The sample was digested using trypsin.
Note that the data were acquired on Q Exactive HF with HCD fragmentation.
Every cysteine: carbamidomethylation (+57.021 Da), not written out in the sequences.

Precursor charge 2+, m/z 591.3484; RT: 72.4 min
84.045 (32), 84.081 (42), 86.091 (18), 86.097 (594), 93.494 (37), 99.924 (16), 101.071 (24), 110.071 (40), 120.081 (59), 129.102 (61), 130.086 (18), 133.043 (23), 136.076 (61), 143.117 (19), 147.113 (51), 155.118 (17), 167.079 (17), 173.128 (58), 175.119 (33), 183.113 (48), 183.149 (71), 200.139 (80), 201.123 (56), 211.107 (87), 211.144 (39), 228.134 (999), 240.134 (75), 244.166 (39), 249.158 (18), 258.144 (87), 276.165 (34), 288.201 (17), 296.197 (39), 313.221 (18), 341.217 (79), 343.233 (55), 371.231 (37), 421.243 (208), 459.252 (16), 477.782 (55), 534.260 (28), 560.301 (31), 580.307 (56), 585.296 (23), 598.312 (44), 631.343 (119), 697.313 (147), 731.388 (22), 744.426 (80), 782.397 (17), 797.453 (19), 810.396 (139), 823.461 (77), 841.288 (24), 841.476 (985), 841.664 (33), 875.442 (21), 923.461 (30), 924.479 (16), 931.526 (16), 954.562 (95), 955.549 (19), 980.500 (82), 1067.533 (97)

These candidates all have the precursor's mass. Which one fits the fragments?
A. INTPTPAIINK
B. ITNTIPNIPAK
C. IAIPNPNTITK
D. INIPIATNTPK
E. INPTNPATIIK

D.

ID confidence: 0.99
Ions assigned: [(84.081, "imm. K-NH3"), (86.097, "imm. L/I"), (129.102, "y1-H2O"), (130.086, "y1-NH3"), (147.113, "y1"), (183.149, "IP-CO internal"), (200.139, "a2"), (211.107, "b2-NH3"), (211.144, "IP internal"), (228.134, "b2"), (244.166, "y2"), (313.221, "a3"), (341.217, "b3"), (421.243, "y8 2+"), (459.252, "y4"), (477.782, "y9 2+"), (560.301, "y5"), (631.343, "y6"), (744.426, "y7"), (823.461, "y8-H2O"), (841.476, "y8"), (954.562, "y9")]
Likely interfering peptide: ISGLIYEETR (2+, m/z 590.82): y1 175.119, b2 201.123, b3 258.144, y2 276.165, b4 371.231, y5 697.313, y6 810.396, y8 980.500, y9 1067.533